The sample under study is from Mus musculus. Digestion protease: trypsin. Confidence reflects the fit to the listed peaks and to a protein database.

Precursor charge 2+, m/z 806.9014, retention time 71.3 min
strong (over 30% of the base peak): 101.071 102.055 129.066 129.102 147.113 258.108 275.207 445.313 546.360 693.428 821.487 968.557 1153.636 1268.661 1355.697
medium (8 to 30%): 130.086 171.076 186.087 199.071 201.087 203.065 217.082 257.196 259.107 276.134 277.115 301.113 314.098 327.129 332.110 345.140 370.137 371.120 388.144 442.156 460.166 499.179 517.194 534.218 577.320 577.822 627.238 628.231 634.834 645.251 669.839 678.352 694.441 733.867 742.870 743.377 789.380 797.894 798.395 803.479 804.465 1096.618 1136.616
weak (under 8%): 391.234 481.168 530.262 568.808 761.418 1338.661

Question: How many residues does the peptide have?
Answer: It has 15 residues.

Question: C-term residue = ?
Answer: Lysine (K)

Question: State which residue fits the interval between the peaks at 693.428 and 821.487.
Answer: Gap of 128.059 observed, consistent with residue mass 128.059 for glutamine (Q).

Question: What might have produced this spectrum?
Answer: GAESDGQFQFTGIKK, probability 0.99

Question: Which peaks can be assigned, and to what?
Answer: b2 = 129.066 | y8 = 968.557 | y1-H2O = 129.102 | imm E = 102.055 | y10 = 1153.636 | a2 = 101.071 | y6 = 693.428 | y2 = 275.207 | y5 = 546.360 | y1 = 147.113 | y4 = 445.313 | y7 = 821.487 | b3 = 258.108 | y12 = 1355.697 | y11 = 1268.661 | y12^2 = 678.352 | y13^2 iso1 = 743.377 | y1-NH3 = 130.086 | y7-NH3 = 804.465 | b6-H2O = 499.179 | ESD-H2O internal = 314.098 | SDGQ internal = 388.144 | GQ internal = 186.087 | parent-NH3^2 = 798.395 | y10^2 iso1 = 577.822 | QF internal = 276.134 | ES internal = 217.082 | y10^2 = 577.320 | ES-H2O internal = 199.071 | b4 = 345.140 | y9 = 1096.618 | y13^2 = 742.870 | y13-H2O^2 = 733.867 | b5-H2O = 442.156 | DGQ internal = 301.113 | y2-H2O = 257.196 | b7 = 645.251 | b5 = 460.166 | AE internal = 201.087 | y10-NH3 = 1136.616 | parent-H2O^2 = 797.894 | ESD internal = 332.110 | y11^2 = 634.834 | SD internal = 203.065 | b4-H2O = 327.129 | y7-H2O = 803.479 | b7-H2O = 627.238 | y12-NH3^2 = 669.839 | y12-NH3 = 1338.661 | y10-NH3^2 = 568.808